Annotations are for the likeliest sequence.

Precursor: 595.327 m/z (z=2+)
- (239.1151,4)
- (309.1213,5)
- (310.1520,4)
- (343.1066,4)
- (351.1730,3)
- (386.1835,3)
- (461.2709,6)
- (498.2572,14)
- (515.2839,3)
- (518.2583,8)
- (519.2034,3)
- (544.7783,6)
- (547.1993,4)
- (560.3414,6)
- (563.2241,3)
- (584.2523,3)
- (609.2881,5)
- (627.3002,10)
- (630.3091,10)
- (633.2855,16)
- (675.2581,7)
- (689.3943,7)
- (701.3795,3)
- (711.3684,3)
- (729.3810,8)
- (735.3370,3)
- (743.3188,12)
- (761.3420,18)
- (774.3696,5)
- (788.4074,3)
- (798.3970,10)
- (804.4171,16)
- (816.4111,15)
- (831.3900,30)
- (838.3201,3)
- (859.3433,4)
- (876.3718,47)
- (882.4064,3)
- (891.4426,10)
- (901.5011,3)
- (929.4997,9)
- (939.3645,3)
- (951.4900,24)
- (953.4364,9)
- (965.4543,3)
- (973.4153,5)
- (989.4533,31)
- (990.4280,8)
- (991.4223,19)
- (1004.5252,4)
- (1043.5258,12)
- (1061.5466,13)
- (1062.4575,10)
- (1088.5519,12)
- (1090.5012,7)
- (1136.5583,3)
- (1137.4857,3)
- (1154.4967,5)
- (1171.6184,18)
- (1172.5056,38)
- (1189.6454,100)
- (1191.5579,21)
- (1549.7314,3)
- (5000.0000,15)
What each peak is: 461.2709: y4 | 560.3414: y5 +V | 804.4171: y7 +ED | 891.4426: y8 +S | 1004.5252: y9 +L | 1061.5466: y10 +G | 515.2839: b5 | 630.3091: b6 +D | 729.3810: b7 +V | 816.4111: b8 +S | 929.4997: b9 +I | 1043.5258: b10 +N | 498.2572: b5-NH3 | 711.3684: b7-H2O | 798.3970: b8-H2O | 701.3795: a7 | 901.5011: a9 | 1189.6454: parent
Proposed peptide: KGLSEDVSINK - 99%
PTMs: none; Chemical formula: C50H88N14O19; Matched intensity: 35%; Bonds covered: 10 of 10; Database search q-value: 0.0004
Likely also present: THAFGWESEK/2 at m/z 596.28, with 239.1151: b2 | 310.1520: b3 | 735.3370: y6 | 882.4064: y7 | 953.4364: y8 | 1090.5012: y9

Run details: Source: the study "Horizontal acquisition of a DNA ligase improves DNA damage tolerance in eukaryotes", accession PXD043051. Organism(s): Adineta vaga. Conditions of this sample: material: whole animal soluble protein extract. enzyme=trypsin. Acquired on timsTOF Pro.